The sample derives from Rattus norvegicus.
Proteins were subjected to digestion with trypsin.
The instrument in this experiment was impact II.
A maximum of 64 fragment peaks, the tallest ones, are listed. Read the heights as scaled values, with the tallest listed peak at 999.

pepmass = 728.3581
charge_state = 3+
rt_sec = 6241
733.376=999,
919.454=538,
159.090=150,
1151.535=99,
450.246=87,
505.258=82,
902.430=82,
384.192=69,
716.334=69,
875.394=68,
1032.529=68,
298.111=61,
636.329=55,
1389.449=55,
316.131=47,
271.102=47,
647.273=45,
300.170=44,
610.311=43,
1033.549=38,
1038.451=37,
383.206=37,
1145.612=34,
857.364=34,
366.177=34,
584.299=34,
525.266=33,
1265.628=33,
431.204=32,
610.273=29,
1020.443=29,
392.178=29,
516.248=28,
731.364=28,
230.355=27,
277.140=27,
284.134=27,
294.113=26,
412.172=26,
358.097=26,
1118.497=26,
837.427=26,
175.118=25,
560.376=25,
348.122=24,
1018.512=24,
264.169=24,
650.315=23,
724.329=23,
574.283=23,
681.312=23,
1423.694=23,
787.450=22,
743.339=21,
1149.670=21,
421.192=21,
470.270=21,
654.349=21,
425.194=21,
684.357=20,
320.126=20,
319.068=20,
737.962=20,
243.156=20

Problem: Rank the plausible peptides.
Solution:
#1 GGNSLSMIDYLIWPWFQR (0.99)

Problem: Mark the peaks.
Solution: [(175.118, "y1"), (450.246, "y3"), (636.329, "y4"), (733.376, "y5"), (919.454, "y6"), (1032.529, "y7"), (1145.612, "y8"), (1423.694, "y10"), (316.131, "b4"), (516.248, "b6"), (647.273, "b7"), (875.394, "b9"), (1038.451, "b10"), (1151.535, "b11"), (902.430, "y6-NH3"), (298.111, "b4-H2O"), (743.339, "b8-NH3"), (1020.443, "b10-H2O"), (300.170, "int(IW)"), (392.178, "int(IDY)"), (431.204, "int(PWF)"), (159.090, "imm(W)")]

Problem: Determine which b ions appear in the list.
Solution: b4, b6, b7, b9, b10 and b11.

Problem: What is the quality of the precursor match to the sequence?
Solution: The deviation from the calculated m/z of 728.3629 is -6.6 ppm.

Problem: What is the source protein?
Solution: Glutathione S-transferase omega-1 (Gsto1, Q9Z339), residues 166 to 183.

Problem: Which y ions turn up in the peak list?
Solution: y1, y3, y4, y5, y6, y7, y8 and y10.